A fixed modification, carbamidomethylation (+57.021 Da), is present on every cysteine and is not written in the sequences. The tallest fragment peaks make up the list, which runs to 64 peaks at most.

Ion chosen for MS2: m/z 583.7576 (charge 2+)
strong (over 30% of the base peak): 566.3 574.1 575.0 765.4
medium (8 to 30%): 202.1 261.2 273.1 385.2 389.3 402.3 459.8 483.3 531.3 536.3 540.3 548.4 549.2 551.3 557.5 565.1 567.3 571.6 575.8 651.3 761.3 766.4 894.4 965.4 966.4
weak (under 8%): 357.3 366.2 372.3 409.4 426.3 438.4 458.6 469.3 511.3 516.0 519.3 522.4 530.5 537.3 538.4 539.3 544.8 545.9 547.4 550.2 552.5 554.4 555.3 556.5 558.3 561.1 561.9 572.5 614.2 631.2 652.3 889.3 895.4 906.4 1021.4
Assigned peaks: 261.2 is y2, 389.3 is y3, 536.3 is y4, 651.3 is y5, 765.4 is y6, 894.4 is y7, 965.4 is y8, 483.3 is y8(2+), 540.3 is y9(2+), 202.1 is b2, 273.1 is b3, 402.3 is b4, 631.2 is b6, 906.4 is b8, 372.3 is y3-NH3, 519.3 is y4-NH3, 531.3 is y9-H2O(2+), 385.2 is b4-NH3, 614.2 is b6-NH3, 761.3 is b7-NH3, 889.3 is b8-NH3, 575.0 is parent-H2O(2+), 652.3 is y5 M+1, 766.4 is y6 M+1, 895.4 is y7 M+1, 966.4 is y8 M+1
Potential peptides:
1. SNAENDFQNK (0.99)
PTMs: none
Precursor error: +0.6 ppm
Measured neutral mass: 1165.501 Da

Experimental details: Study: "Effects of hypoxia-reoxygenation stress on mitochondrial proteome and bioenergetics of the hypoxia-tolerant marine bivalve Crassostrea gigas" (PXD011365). The sample is from Magallana gigas. Experimental condition: material: gill mitochondria; extract: phosphoprotein-enriched mitochondrial proteins. The protein sample was treated with trypsin for digestion. Note that fragmentation was by CID. MS2 resolution: low (0.5 m/z tolerance).